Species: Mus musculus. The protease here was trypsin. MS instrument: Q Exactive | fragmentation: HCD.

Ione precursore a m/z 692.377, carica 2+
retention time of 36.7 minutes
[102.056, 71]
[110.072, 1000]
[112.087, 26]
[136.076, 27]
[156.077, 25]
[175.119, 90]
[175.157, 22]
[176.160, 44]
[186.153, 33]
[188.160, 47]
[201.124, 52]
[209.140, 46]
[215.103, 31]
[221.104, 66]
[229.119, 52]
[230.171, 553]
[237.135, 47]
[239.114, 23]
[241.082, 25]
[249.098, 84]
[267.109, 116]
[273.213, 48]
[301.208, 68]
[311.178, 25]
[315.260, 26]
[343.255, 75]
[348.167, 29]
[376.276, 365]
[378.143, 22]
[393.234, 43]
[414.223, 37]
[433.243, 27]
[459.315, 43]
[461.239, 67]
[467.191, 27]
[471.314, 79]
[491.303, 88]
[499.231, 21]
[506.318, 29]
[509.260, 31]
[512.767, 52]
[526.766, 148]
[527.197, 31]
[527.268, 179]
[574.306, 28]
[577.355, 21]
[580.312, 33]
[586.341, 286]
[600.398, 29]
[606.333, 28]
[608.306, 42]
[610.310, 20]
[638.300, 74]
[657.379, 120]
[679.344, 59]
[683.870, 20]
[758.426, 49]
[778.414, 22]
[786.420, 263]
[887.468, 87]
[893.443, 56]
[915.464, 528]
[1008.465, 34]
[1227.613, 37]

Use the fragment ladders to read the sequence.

The neutral mass is 1382.739 Da for the 2+ precursor at m/z 692.377.

y ions: C-terminus first, starting mass water plus a proton (19.018):
y1 376.276: +357.258 = K(+229.16)
y2 491.303: +115.027 = D
y3 606.333: +115.030 = D
Step from the final y ion to the whole peptide (MH+): 777.41 = a gap, left open

From the N-terminus, the b series, with one proton (1.007) as its origin:
b1 301.208: +300.201 = A with the terminal +229.16
b2 461.239: +160.031 = C(+57.02)
b3 608.306: +147.067 = F
b4 679.344: +71.038 = A
b5 778.414: +99.070 = V
b6 893.443: +115.029 = D
b7 1008.465: +115.022 = D
Step from the last b ion to MH+ less water: 357.27 = K(+229.16)

The peptide in the match is (tmt)-AC(cam)FAVDDK(tmt), at 1382.727 Da by calculation.

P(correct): 0.90
Peak identities: tag ion 230.171, a1 273.213, b1 301.208, y1 376.276, a2 433.243, b2 461.239, y2 491.303, a3 580.312, y3 606.333, b3 608.306, b4 679.344, y5-H2O 758.426, b5 778.414, b6 893.443, b7 1008.465